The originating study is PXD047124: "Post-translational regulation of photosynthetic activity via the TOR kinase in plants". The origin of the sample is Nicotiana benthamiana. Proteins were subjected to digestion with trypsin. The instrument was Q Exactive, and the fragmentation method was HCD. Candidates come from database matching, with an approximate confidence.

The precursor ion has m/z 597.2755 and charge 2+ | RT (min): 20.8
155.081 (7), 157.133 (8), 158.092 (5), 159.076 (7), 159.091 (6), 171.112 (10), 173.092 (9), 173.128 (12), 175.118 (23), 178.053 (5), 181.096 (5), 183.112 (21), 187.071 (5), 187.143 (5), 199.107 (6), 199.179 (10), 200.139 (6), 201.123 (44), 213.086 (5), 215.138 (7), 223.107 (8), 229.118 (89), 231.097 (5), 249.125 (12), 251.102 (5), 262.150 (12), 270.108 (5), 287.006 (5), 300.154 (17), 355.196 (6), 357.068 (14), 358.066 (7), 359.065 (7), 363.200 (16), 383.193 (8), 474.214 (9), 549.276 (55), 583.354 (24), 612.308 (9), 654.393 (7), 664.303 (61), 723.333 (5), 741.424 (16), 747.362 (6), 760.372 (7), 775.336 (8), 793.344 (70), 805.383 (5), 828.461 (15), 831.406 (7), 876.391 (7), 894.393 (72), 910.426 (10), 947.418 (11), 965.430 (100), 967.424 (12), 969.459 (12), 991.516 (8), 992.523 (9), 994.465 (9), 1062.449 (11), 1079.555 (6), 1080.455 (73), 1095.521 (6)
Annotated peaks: int. AT-18 155.081 | y1-17 158.092 | int. DA-28 159.076 | W immonium 159.091 | int. AT 173.092 | y1 175.118 | int. DA 187.071 | a2 201.123 | int. TE-18 213.086 | b2 229.118 | int. TE 231.097 | y2 262.150 | b3 300.154 | y3 363.200 | b4-18 383.193 | y8-18^2 474.214 | y4 549.276 | y5 664.303 | y6-18 775.336 | y6 793.344 | y7 894.393 | y8-18 947.418 | y8 965.430 | y9-18 1062.449 | y9 1080.455
Top hit: LDATEDWTSR
Estimated probability: 0.99
Theoretical neutral mass: 1192.5360 Da
Error: +0.3 ppm
Bonds covered: 9 of 9
Observed mass: 1192.536 Da
Order not shown by the fragments: none